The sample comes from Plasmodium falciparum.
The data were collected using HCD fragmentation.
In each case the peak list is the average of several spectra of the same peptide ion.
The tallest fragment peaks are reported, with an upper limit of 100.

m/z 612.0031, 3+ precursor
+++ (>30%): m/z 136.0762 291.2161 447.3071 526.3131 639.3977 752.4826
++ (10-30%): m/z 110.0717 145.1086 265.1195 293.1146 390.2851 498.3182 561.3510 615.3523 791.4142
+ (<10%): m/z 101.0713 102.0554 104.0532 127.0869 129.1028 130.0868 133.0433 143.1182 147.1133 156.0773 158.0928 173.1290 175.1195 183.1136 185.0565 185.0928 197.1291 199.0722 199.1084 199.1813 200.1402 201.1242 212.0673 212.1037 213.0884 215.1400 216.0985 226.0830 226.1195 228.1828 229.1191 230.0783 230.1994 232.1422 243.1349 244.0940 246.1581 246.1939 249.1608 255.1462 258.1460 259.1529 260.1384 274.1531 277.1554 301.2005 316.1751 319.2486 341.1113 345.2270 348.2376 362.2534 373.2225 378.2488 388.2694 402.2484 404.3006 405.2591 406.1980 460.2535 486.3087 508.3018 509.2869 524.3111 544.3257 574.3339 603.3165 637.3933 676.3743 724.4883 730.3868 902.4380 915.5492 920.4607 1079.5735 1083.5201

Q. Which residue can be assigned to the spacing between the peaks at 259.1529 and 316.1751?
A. Spacing 57.0222 -> glycine (G), residue mass 57.0215.

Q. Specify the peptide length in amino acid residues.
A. Number of residues: 14.

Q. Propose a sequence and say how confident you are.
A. [iTRAQ4plex]-NGPLIIYENDNGVK[iTRAQ4plex] 99%

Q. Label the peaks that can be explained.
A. 102.06 -> E immonium, 136.08 -> Y immonium, 145.11 -> cleaved tag, 216.10 -> int EN-28, 226.08 -> int EN-18, 230.08 -> int ND, 244.09 -> int EN, 249.16 -> int IY-28, 259.15 -> b1, 265.12 -> int YE-28, 277.16 -> int IY, 291.22 -> y1, 293.11 -> int YE, 316.18 -> b2, 390.29 -> y2, 406.20 -> int IYE, 447.31 -> y3, 498.32 -> a4, 508.30 -> b4-18, 509.29 -> b4-17, 526.31 -> b4, 544.33 -> y4-17, 561.35 -> y4, 639.40 -> b5, 676.37 -> y5, 724.49 -> a6, 752.48 -> b6, 902.44 -> y7-17, 915.55 -> b7

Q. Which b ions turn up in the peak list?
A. b1, b2, b4, b5, b6 and b7.

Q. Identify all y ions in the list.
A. y1, y2, y3, y4 and y5.

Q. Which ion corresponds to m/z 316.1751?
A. The ion at m/z 316.1751 is b2, corresponding to the first 2 residues (NG), charge 1+.